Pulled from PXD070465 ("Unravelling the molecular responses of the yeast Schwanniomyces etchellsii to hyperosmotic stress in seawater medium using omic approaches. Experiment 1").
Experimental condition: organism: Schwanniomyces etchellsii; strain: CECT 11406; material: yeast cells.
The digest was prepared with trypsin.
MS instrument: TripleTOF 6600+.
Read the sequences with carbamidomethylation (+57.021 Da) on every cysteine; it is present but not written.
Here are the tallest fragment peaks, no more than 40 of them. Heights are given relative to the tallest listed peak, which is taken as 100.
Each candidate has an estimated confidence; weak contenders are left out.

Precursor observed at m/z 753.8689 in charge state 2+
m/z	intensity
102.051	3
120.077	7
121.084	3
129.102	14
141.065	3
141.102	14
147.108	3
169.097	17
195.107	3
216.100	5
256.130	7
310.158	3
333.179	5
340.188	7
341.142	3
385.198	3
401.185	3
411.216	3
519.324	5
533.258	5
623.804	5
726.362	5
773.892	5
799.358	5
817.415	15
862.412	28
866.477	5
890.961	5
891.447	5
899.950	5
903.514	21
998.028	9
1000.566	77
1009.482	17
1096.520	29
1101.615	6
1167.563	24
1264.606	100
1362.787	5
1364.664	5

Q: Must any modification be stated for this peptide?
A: Yes. To report: acetylation on the N-terminus.

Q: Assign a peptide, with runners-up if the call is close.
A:
1. (+42.01)-SLPASFDLTAEDAK: 99%

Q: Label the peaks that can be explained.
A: [(1264.606, "y12"), (1096.520, "y10"), (862.412, "y8"), (1167.563, "y11"), (169.097, "internal PA"), (1009.482, "y9"), (129.102, "y1-H2O"), (141.102, "internal PA-CO"), (256.130, "internal PAS"), (340.188, "b3"), (333.179, "y3"), (533.258, "y5"), (623.804, "y12-H2O²⁺"), (411.216, "b4")]

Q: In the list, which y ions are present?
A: y3, y5, y8, y9, y10, y11 and y12.

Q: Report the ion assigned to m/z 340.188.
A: Ion: b3. m/z: 340.188. Corresponds to the first 3 residues (SLP), charge 1+.